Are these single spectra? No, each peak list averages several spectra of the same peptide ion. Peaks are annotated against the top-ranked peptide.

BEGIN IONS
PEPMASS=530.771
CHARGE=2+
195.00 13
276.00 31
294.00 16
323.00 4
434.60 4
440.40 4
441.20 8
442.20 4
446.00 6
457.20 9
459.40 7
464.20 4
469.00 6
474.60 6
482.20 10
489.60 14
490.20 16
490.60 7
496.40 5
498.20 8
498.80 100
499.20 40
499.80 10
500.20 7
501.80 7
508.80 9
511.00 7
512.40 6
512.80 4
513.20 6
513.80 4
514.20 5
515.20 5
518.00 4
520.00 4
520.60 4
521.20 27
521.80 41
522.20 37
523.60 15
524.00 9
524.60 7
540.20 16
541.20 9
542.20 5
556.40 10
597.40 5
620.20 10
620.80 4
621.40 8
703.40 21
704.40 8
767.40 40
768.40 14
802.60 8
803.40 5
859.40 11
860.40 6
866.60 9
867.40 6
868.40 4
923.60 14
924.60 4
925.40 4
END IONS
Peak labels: 521.80 parent-H2O 2+ | 767.40 y7 | 276.00 b3-H2O | 521.20 y5 | 540.20 b5 | 294.00 b3 | 768.40 y7 13C | 195.00 b2 | 620.20 y6 | 441.20 b4 | 464.20 y4
ID: HGVFVGAAM[+15.9949]R
ID confidence: very high
Modifications: oxidation on M9
Explained intensity: 29%
Bond coverage: 5 of 9
Order taken from the database: H1-G2, A7-R10

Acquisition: The sample was obtained from Danio rerio. Fragmentation | CID. MS2 resolution: low (0.5 m/z tolerance).